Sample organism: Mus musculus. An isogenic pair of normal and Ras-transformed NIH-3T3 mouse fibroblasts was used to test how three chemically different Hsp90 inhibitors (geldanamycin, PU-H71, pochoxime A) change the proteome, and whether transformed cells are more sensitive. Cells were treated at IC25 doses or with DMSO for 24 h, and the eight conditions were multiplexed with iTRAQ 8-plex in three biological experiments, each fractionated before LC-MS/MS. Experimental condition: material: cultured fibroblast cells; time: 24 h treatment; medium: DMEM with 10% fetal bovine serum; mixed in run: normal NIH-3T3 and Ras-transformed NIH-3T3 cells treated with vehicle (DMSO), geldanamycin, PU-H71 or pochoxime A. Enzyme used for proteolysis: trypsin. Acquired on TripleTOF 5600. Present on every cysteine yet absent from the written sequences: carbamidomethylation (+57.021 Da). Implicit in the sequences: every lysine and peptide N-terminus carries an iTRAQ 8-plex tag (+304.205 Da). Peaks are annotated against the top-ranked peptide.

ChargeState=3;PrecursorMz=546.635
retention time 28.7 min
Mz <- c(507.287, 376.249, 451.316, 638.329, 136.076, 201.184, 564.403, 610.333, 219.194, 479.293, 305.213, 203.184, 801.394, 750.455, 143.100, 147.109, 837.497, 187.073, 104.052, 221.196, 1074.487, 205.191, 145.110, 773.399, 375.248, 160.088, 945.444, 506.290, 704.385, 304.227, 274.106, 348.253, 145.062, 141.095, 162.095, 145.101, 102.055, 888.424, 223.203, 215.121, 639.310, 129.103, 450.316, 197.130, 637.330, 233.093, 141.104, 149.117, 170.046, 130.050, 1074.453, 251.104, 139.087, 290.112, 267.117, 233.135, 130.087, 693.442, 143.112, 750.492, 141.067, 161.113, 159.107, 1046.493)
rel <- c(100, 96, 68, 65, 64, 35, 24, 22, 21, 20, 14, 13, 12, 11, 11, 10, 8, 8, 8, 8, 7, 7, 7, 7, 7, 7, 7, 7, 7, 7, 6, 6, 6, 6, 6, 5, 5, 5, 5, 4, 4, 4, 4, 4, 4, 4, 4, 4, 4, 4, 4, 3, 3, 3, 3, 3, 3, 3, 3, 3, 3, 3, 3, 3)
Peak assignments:
- y(1), 451.316
- y(2), 564.403
- y(3), 693.442
- y(5), 837.497
- b(1), 376.249
- b(2), 507.287
- b(3), 638.329
- b(4), 801.394
- b(5), 888.424
- b(6), 945.444
- b(7), 1074.487
- a(1), 348.253
- a(2), 479.293
- a(3), 610.333
- a(4), 773.399
- a(7), 1046.493
- int(SG), 145.062
- int(GE), 187.073
- int(YS-H2O), 233.093
- int(YS), 251.104
- imm E, 102.055
- imm M, 104.052
- imm Y, 136.076
- cleaved tag, 305.213
Sequence: AMMYSGELK
Match confidence: 99%
Could also be: none in contention
Modified residues: only the fixed ones
Monoisotopic mass: 1636.8778 Da
Intensity explained: 69%
Bonds covered: 8 of 8
Species: Mus musculus
Observed mass: 1636.883 Da
Residues the ladder does not order: none